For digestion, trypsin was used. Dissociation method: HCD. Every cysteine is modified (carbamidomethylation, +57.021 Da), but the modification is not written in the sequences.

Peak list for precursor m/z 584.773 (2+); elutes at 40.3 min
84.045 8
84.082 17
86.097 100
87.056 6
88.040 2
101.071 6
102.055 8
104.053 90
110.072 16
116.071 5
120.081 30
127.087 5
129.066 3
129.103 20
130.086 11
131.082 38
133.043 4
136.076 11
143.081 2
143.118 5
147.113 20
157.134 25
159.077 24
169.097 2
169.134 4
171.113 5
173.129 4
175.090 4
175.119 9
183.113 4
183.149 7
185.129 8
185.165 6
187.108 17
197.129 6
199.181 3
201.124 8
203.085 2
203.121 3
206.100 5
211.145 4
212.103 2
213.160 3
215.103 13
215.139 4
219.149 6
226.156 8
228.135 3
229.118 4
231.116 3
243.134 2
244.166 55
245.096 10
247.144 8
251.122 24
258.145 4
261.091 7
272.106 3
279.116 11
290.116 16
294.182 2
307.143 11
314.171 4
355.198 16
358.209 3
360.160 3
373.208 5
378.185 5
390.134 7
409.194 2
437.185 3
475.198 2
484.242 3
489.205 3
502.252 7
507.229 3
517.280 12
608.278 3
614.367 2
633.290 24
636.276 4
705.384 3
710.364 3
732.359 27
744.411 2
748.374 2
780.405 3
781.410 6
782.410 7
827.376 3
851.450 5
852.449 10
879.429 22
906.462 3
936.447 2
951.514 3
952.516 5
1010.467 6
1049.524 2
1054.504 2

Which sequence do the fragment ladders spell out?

A precursor at m/z 584.773 with charge 2+ means a neutral mass of 1167.531 Da.

The y-ion series, read from the C-terminus, with a start of 19.018 (water plus a proton):
y1 147.113: +128.095 = K
y2 244.166: +97.053 = P
y3 373.208: +129.042 = E
y4 502.252: +129.044 = E
y5 633.290: +131.038 = M
y6 732.359: +99.069 = V
y7 879.429: +147.070 = F
y8 1010.467: +131.038 = M
Beyond the last y ion, up to the whole peptide (MH+): 158.07 = a gap that could be A + S, or G + T

b ladder (N-terminus first), start = proton (1.007):
b2 159.077: +158.070 = a gap that could be A + S, or G + T
b3 290.116: +131.039 = M
b4 437.185: +147.069 = F

Reading, N- to C-terminus: <gap 158.070>MFVMEEPK (unresolved stretches are given as masses).

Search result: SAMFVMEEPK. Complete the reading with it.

Gap 158.070 -> SA (158.069)
The peptide's calculated mass is 1167.530 Da.

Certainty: almost certain
Assigned peaks:
- 84.05: E-H2O immonium
- 84.08: K-NH3 immonium
- 102.06: E immonium
- 104.05: M immonium
- 120.08: F immonium
- 129.10: y1-H2O
- 130.09: y1-NH3
- 131.08: a2
- 147.11: y1
- 159.08: b2
- 175.09: int AM-CO
- 203.09: int AM
- 203.12: int VM-CO
- 219.15: int FV-CO
- 226.16: y2-H2O
- 231.12: int VM
- 244.17: y2
- 247.14: int FV
- 251.12: int MF-CO
- 261.09: int ME
- 272.11: b3-H2O
- 279.12: int MF
- 290.12: b3
- 355.20: y3-H2O
- 360.16: int VME
- 373.21: y3
- 378.19: int MFV
- 390.13: int MEE
- 409.19: a4
- 437.19: b4
- 484.24: y4-H2O
- 489.21: int VMEE
- 502.25: y4
- 507.23: int FVME
- 633.29: y5
- 732.36: y6
- 879.43: y7
- 1010.47: y8